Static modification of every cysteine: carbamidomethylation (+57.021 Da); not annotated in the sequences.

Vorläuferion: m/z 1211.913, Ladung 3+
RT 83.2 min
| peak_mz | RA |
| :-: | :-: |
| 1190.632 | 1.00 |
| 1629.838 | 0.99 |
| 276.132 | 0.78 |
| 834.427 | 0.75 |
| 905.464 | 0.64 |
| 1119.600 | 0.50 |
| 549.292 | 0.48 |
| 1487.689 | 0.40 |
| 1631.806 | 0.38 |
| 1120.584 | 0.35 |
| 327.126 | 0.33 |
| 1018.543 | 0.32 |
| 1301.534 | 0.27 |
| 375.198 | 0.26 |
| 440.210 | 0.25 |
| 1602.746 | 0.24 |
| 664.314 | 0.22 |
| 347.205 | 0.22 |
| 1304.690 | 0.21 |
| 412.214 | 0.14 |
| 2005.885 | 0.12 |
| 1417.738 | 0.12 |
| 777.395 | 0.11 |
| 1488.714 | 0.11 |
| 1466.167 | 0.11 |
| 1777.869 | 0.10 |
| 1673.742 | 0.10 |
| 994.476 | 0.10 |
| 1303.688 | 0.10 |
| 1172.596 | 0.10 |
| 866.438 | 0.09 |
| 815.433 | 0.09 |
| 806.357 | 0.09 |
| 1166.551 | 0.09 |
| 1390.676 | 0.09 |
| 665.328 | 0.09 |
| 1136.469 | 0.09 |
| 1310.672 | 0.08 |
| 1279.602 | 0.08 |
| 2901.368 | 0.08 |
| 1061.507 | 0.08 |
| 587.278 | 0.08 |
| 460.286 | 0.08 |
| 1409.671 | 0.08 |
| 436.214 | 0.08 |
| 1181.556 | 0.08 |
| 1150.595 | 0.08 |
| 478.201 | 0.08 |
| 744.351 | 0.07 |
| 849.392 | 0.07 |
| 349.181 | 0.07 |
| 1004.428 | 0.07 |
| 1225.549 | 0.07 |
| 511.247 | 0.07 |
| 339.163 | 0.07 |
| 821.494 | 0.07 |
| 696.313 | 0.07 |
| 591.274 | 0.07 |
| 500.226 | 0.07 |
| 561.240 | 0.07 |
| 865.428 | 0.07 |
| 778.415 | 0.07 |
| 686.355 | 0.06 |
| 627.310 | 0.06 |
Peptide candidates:
#1 GAFVLDTPGDAHTWGCTAFPDNIATLAGLDLSSSR - probable, 90%
Modified residues: only the fixed ones
Elemental formula: C159H241N43O53S
Cleavages seen: 15 of 34
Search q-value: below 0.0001
Protein match: Uncharacterized protein (PHATRDRAFT_43302, B7FRT1)
Protein positions: 47-81
Species: Phaeodactylum tricornutum
Precursor neutral mass: 3632.717 Da
Residues whose order the peaks leave open: G1-F3, L5-H12, T13-F19, P20-D21, N22-I23, S33-R35
Peak identities: 276.132 b3; 327.126 internal-PDN; 347.205 a4; 349.181 y3; 375.198 b4; 436.214 y4; 440.210 internal-PDNI; 478.201 internal-PGDAH; 511.247 internal-PDNIA; 549.292 y5; 591.274 b12^2; 664.314 y6; 686.355 b7-H2O; 777.395 y7; 815.433 y16^2; 834.427 y8; 905.464 y9; 1018.543 y10; 1119.600 y11; 1181.556 b12; 1190.632 y12; 1417.738 y14; 1629.838 y16

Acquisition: In terms of species, the sample is from Phaeodactylum tricornutum. Sample conditions: material: cells. The protease used was trypsin. What were the spectra measured on? Q Exactive Plus.